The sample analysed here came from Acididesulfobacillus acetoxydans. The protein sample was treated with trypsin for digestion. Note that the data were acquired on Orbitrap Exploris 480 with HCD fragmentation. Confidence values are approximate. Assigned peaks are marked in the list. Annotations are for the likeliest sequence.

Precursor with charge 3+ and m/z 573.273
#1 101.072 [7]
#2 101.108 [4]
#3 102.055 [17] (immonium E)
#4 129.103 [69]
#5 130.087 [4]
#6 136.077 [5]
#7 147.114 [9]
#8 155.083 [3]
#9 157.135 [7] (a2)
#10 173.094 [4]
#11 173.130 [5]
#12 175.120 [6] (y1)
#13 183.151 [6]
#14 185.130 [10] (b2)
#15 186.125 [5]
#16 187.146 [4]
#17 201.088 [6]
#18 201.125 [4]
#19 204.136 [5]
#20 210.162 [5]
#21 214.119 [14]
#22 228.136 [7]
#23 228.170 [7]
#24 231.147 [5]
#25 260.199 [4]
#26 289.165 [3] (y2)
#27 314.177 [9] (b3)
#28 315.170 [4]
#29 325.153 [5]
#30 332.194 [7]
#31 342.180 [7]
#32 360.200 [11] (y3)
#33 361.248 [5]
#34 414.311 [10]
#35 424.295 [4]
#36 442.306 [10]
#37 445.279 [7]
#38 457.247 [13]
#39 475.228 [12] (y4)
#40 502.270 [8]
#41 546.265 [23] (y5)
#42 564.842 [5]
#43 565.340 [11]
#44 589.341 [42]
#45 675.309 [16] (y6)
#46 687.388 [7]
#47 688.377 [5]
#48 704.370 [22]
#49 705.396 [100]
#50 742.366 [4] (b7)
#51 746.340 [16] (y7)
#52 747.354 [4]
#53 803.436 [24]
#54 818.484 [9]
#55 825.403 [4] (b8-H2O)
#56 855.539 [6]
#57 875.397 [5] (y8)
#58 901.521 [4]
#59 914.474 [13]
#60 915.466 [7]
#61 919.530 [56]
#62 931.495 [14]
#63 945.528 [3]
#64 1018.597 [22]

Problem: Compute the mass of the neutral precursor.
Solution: 1716.797 Da, found by subtracting 1.00728 from the m/z and multiplying the difference by 3.

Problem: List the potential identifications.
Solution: {"LAELEDATEAEADANR": "99%"}
Further peaks fit a co-eluting peptide: KVTIPYLQGK, 2+, precursor 573.85. Ions: y1 147.11 | y2 204.14 | b2 228.17 | y3 332.19 | b4 442.31 | y4 445.28 | y6 705.40 | y7 818.48 | y8 919.53 | y9 1018.60